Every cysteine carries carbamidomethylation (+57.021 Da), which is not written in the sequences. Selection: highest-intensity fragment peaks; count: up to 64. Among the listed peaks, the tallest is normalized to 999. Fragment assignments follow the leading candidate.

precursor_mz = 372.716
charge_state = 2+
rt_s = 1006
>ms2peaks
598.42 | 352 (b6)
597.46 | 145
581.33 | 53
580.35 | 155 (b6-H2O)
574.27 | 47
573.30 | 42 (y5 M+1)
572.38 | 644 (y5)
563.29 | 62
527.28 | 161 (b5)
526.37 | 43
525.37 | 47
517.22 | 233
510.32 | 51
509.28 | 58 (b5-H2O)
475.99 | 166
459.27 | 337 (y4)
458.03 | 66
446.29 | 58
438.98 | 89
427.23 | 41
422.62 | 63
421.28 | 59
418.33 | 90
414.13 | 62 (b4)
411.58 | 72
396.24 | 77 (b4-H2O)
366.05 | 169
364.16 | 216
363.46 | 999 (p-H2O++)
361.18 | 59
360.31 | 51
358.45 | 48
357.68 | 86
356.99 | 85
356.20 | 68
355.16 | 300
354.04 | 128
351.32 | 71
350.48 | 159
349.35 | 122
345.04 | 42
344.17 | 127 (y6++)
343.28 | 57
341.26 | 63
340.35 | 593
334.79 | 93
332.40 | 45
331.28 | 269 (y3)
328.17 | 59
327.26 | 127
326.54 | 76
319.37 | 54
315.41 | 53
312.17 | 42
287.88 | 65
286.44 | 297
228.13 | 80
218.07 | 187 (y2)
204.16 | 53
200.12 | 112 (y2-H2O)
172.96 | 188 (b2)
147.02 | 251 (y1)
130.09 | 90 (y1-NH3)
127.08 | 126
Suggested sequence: GDLQIAK 99%
PTMs: none
Elemental formula: C32H57N9O11
Calculated mass: 743.4178 Da
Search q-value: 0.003
Source protein: Ribosome-binding factor A (rbfA, P32731)
Taxon: Bacillus subtilis
Precursor neutral mass: 743.417 Da
Order not shown by the fragments: none

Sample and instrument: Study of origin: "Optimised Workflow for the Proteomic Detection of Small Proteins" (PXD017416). Sample from Bacillus subtilis subsp. subtilis str. 168. Conditions of this sample: strain: 168 trp+; material: cells (intracellular proteins); extract: Lys-C digest; method: LTQ Orbitrap Elite, CID. Note that fragmentation was by CID. Expect fragment mass errors of up to 0.5 m/z.